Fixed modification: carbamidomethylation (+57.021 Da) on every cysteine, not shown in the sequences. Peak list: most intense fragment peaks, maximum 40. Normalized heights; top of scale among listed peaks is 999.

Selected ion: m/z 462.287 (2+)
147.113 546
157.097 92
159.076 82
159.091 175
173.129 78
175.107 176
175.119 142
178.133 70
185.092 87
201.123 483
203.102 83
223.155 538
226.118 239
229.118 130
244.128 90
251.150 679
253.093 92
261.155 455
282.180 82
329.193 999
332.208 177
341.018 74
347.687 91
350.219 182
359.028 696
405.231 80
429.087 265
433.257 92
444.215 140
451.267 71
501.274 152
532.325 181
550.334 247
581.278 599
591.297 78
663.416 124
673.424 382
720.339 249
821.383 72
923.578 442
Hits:
1. HLVTVINK [99%]
Chemical formula: C42H74N12O11
Matched intensity: 39%
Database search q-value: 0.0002
Protein match: Nucleolar GTP-binding protein 2 (ngp-1, Q9XXN4)
Taxon: Caenorhabditis elegans
Precursor neutral mass: 922.559 Da
Residues whose order the peaks leave open: H1-L2
Assigned peaks: 147.11: y1, 223.16: a2, 244.13: y2-NH3, 251.15: b2, 261.16: y2, 332.21: b6^2+, 350.22: b3, 433.26: b4-H2O, 451.27: b4, 532.33: b5-H2O, 550.33: b5, 663.42: b6, 673.42: y6

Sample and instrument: The sample under study is from Caenorhabditis elegans. Recorded for this sample: material: whole worm lysate, RNA bait pulldown; time: gravid adult; medium: NGM plates with E. coli HB101. Proteins were digested with trypsin. Spectra from Q Exactive. Fragments with a clear isotope pattern were recalculated as singly charged ions.